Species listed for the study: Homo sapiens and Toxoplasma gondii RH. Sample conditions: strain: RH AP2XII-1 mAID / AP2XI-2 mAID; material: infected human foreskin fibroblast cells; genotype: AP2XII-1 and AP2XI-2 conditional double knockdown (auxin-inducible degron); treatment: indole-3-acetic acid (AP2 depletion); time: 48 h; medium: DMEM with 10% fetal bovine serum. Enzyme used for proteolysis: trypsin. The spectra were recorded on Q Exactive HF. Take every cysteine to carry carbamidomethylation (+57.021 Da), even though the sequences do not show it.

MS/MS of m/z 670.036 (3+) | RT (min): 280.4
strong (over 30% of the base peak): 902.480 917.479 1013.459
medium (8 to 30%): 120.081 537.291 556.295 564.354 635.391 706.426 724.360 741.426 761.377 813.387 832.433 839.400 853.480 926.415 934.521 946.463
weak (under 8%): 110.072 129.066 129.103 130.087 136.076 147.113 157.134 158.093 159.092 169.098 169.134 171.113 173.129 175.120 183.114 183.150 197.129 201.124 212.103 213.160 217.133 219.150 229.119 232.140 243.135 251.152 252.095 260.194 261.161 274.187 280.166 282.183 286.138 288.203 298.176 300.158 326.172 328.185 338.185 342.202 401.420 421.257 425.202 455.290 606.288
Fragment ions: [(136.076, "Imm-Y"), (158.093, "y1-NH3"), (175.120, "y1"), (300.158, "internal-DLA"), (326.172, "b7-NH3++"), (338.185, "y2"), (564.354, "y4"), (635.391, "y5"), (706.426, "y6"), (902.480, "b9")]
Best hit: KPGNAVTYAATDLAAILYR (confidence 0.90)
PTMs: none
Bonds covered: 6 of 18
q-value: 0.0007
Observed mass: 2007.086 Da
Stretches of unproven order: K1-A9, A10-L13